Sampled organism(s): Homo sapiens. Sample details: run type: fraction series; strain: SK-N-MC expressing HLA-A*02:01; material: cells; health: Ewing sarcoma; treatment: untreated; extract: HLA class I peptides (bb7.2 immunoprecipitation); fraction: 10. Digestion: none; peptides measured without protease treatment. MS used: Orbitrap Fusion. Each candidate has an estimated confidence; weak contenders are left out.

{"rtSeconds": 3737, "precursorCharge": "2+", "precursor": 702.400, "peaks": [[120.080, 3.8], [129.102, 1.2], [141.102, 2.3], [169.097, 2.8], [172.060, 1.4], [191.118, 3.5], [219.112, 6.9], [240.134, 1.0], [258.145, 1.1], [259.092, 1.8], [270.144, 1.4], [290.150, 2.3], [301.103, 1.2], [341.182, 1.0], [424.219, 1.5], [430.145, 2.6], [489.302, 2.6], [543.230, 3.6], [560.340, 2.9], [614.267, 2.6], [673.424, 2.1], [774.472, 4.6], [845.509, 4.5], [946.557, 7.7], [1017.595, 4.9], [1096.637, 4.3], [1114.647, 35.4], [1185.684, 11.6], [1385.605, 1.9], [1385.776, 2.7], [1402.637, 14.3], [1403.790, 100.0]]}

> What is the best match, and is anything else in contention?
FAAPATATIATLQK (0.99)

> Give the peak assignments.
[(120.080, "F immonium"), (129.102, "y1-H2O"), (141.102, "int. AP-CO"), (169.097, "int. AP"), (191.118, "a2"), (219.112, "b2"), (240.134, "int. AAP"), (258.145, "y2-NH3"), (270.144, "int. PAT"), (290.150, "b3"), (341.182, "int. APAT"), (489.302, "y4"), (560.340, "y5"), (673.424, "y6"), (774.472, "y7"), (845.509, "y8"), (946.557, "y9"), (1017.595, "y10"), (1096.637, "y11-H2O"), (1114.647, "y11"), (1185.684, "y12"), (1403.790, "p")]

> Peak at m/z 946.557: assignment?
Peak at m/z 946.557, assigned y9: the last 9 residues (TATIATLQK), charge 1+.

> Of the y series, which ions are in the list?
y4, y5, y6, y7, y8, y9, y10, y11 and y12.

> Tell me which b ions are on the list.
b2 and b3.

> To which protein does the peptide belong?
RNA-binding protein 47 (RBM47, A0AV96), residues 544 to 557.